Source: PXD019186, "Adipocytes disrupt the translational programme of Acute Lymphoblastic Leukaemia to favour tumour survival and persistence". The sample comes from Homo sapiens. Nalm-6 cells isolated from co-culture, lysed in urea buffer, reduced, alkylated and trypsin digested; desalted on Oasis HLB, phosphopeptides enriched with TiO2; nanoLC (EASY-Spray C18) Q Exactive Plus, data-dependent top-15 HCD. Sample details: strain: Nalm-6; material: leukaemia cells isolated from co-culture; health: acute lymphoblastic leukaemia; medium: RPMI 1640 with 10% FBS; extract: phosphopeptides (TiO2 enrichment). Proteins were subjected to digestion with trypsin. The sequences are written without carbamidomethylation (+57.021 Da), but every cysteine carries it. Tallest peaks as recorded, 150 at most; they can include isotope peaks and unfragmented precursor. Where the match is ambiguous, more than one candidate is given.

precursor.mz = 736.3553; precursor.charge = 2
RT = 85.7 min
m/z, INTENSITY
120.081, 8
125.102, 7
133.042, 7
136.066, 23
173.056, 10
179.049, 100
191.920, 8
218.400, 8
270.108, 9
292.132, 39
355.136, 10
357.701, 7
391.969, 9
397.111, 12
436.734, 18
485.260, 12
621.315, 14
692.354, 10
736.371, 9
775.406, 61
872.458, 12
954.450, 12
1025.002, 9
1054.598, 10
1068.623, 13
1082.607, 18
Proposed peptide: DGQDIAPGSNWRR (highly likely)
Modifications: none
Formula: C61H94N22O21
Calculated mass: 1470.6964 Da
Error: -0.2 ppm
Bond coverage: 3 of 12
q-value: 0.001
Protein match: Cell adhesion molecule-related/down-regulated by oncogenes (CDON, Q4KMG0)
Neutral mass: 1470.696 Da
Residues the ladder does not order: D1-G2, Q3-A6, G8-R13
Annotation: b2 173.056 | y7^2 436.734 | y6 775.406 | y7 872.458